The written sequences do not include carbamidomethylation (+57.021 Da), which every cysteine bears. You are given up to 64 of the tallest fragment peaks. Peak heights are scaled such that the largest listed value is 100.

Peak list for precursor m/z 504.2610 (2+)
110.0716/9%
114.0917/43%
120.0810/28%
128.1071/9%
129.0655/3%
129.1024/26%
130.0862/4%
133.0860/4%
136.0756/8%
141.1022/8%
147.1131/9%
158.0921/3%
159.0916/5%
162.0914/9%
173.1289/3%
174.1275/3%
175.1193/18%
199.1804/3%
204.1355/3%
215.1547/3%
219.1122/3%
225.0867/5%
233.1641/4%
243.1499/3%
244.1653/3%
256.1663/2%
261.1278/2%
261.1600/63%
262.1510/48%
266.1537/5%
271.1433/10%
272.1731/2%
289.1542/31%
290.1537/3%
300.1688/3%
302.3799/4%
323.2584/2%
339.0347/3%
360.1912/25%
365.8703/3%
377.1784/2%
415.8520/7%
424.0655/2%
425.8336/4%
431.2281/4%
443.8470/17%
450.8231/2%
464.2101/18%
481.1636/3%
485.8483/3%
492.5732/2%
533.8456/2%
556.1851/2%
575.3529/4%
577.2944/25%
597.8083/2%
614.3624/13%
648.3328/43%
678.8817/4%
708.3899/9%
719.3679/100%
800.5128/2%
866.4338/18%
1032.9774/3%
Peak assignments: a1 114.0917, Imm-F 120.0810, y1-NH3 158.0921, y1 175.1193, internal-FA 219.1122, internal-AAL 256.1663, a2 261.1600, y2 262.1510, b2-H2O 271.1433, b2 289.1542, b3 360.1912, y3 377.1784, b4 431.2281, y4 464.2101, y5 577.2944, y6 648.3328, y7 719.3679, y8 866.4338
Top hit: [+42.0106]-VFAALSDSR, 0.99
Modified residues: acetylation on the N-terminus; Formula: C44H70N12O15; Theoretical neutral mass: 1006.5084 Da; Precursor error: -0.9 ppm; Protein's organism: Homo sapiens

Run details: The sample material stems from Homo sapiens. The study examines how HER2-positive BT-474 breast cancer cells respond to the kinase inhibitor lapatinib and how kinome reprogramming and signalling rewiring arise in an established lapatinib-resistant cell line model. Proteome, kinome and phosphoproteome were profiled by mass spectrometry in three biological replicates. Conditions of this sample: material: cultured breast cancer cells. Digestion enzyme: trypsin. Fragmentation = HCD.